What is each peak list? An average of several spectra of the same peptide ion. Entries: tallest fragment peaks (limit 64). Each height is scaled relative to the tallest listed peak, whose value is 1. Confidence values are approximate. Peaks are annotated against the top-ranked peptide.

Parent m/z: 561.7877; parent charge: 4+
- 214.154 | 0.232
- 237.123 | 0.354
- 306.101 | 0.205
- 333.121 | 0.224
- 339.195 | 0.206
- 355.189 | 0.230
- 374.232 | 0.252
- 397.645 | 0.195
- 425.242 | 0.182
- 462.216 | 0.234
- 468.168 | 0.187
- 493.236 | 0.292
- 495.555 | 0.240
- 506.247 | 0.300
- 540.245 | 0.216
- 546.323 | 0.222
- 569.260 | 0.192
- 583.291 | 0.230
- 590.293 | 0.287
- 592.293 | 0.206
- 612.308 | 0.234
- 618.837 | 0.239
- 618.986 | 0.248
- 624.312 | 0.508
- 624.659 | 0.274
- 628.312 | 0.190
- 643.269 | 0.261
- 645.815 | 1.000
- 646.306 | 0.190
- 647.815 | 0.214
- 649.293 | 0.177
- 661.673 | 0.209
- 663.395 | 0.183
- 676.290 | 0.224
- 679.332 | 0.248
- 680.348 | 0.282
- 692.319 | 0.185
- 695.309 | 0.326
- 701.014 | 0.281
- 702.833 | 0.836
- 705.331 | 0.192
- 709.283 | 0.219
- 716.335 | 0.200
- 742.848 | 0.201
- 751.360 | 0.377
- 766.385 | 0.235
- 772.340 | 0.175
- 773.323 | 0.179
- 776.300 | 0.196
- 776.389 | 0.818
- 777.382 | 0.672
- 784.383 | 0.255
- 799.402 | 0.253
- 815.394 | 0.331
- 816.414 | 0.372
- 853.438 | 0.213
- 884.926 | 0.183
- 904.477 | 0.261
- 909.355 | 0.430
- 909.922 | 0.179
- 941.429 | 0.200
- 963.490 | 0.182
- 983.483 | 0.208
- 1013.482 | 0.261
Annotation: y3 (374.232) | y5 (592.293) | y6 (679.332) | y7 (776.389) | y8 (904.477) | y12(2+) (645.815) | y13(2+) (702.833) | y14(2+) (751.360) | y15(2+) (815.394) | b18(3+) (624.312) | y14-NH3(2+) (742.848) | internal-SMN (333.121) | y12(2+) isotope (646.306) | y7 isotope (777.382)
Proposed peptide: GSTQLQKPNPSSDKPSSMNLK
Confidence in the match: 0.90
Modified residues: none
Chemical formula: C93H158N28O34S
Calculated monoisotopic mass: 2243.1216 Da

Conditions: Species of origin: Zea mays. Dissociation method: CID.